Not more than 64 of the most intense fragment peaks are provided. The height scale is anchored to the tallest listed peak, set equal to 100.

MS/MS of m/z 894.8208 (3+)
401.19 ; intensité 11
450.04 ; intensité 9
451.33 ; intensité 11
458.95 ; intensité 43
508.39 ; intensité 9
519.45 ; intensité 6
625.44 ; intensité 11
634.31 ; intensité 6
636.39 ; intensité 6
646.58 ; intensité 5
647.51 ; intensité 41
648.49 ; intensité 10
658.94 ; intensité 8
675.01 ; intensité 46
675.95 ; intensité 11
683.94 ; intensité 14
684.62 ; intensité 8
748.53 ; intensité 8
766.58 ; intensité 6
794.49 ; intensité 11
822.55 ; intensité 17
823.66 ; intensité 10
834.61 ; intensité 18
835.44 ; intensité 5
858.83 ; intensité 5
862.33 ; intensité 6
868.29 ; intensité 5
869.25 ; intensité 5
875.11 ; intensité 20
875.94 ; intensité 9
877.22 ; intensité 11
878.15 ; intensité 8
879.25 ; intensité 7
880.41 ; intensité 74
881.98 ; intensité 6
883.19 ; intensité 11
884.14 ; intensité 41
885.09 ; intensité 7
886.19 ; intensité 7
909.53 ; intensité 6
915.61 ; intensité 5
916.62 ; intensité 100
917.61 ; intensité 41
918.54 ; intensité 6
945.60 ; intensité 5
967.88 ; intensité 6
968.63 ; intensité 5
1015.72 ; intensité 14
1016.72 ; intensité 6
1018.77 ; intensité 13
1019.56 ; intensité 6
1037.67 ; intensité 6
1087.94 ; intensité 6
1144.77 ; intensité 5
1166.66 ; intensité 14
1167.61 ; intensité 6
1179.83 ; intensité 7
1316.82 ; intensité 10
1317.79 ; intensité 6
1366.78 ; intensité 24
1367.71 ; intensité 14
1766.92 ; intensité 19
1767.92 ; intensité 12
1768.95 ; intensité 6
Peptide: (tmtpro)-SLMSVSGAETVN(deam)GEVPATPVK(tmtpro)
Probability correct: 0.95
Could also be: -
Molecular formula: C104[13C]14H198N24[15N]4O39S; Source protein: RELT-like protein 1 (RELL1, Q8IUW5); Residues: 244-264; Taxon: Homo sapiens; Residues the ladder does not order: S1-M3, S4-V5, G7-A8, N12-G13, P16-A17, P19-V20
Ions assigned:
ion	m/z
y1	451.33
y3	647.51
y4	748.53
y6	916.62
y6 2+	458.95
y7	1015.72
y7 2+	508.39
y8	1144.77
y10	1316.82
y10 2+	658.94
b3	636.39
b5	822.55
b6	909.53
b8	1037.67
b9	1166.66
b10 2+	634.31
b11	1366.78
b11 2+	683.94
b14 2+	834.61
b15	1766.92
b15 2+	884.14
b18 2+	1018.77
b10-H2O 2+	625.44
b11-H2O 2+	675.01
b15-H2O 2+	875.11
a5	794.49
y3 iso1	648.49
y6 iso1	917.61
y7 iso1	1016.72
b9 iso1	1167.61
y10 iso1	1317.79
b11 iso1	1367.71
b15 iso1	1767.92

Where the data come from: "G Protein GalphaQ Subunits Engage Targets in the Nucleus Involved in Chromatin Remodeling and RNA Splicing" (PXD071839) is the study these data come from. The sample analysed here came from Homo sapiens. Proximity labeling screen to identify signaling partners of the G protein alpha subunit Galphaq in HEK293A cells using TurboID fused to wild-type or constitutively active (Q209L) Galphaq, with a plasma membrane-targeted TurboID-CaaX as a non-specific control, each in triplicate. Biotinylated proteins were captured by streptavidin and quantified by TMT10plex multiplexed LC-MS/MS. Conditions of this sample: strain: HEK293A; material: cells; extract: streptavidin pulldown of biotinylated proteins; multiplexed conditions: Galphaq(Q209L)-TurboID, Galphaq(wild type)-TurboID, TurboID-CaaX control. Proteins were subjected to digestion with trypsin. Spectra were recorded on Orbitrap Fusion using CID fragmentation. MS2 resolution: low (0.5 m/z tolerance).